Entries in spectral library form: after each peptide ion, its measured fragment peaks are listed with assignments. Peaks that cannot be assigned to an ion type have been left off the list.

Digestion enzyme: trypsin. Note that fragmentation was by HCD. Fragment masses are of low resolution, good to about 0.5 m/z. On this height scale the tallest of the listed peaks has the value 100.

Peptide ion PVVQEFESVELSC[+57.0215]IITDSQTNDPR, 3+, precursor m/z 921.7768
  169.1|8 "a2"
  175.2|7 "y1"
  197.1|16 "b2"
  255.1|8 "y2-NH3"
  272.2|100 "y2"
  424.4|8 "b4"
  553.4|8 "b5"
  585.3|11 "y5-NH3"
  700.3|8 "b6"
  713.3|8 "y6-NH3"
  730.4|6 "y6"
  812.5|13 "b7-NH3"
  817.5|15 "y7"
  829.5|9 "b7"
  898.6|11 "b8-H2O"
  916.6|20 "b8 or b16^2"
  932.5|9 "y8"
  997.6|10 "b9-H2O"
  1033.5|27 "y9"
  1034.4|11 "y9+i"
  1144.7|12 "b10"
  1146.6|16 "y10"
  1147.8|8 "y10+i"
  1259.8|7 "y11"
How sure: 99%